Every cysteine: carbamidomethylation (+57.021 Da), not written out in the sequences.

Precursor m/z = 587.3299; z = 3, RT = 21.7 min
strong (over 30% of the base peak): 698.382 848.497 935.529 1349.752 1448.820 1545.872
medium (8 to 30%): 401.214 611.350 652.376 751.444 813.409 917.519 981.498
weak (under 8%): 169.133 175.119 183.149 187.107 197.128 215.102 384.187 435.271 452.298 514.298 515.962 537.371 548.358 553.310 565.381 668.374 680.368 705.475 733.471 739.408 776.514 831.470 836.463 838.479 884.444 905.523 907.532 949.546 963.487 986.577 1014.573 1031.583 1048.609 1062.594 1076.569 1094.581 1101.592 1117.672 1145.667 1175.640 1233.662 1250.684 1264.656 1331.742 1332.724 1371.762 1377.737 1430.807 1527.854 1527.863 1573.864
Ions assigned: 169.133 = internal VP-CO | 175.119 = y1 | 187.107 = a2 | 197.128 = internal VP | 215.102 = b2 | 384.187 = y3-NH3 | 401.214 = y3 | 452.298 = internal PVVR | 514.298 = y4 | 515.962 = y14+++ | 565.381 = internal PVVRL | 611.350 = y5 | 680.368 = y6-H2O | 698.382 = y6 | 813.409 = y7 | 884.444 = y8 | 963.487 = y9-H2O | 981.498 = y9 | 1062.594 = b10 | 1076.569 = y10-H2O | 1094.581 = y10 | 1233.662 = y11-NH3 | 1250.684 = y11 | 1331.742 = y12-H2O | 1332.724 = y12-NH3 | 1349.752 = y12 | 1430.807 = y13-H2O | 1448.820 = y13 | 1527.863 = y14-H2O | 1545.872 = y14
Top hit: DVPVVRLPADSPIPER (0.99)
Modifications: none; Calculated mass: 1758.9628 Da; Matched intensity: 63%; Bonds covered: 13 of 15; Order not shown by the fragments: D1-V2, P14-E15

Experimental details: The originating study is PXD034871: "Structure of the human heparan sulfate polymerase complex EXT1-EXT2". Sample: Homo sapiens. Protein digestion was performed with trypsin. The mass spectrometer used for acquisition was Q Exactive.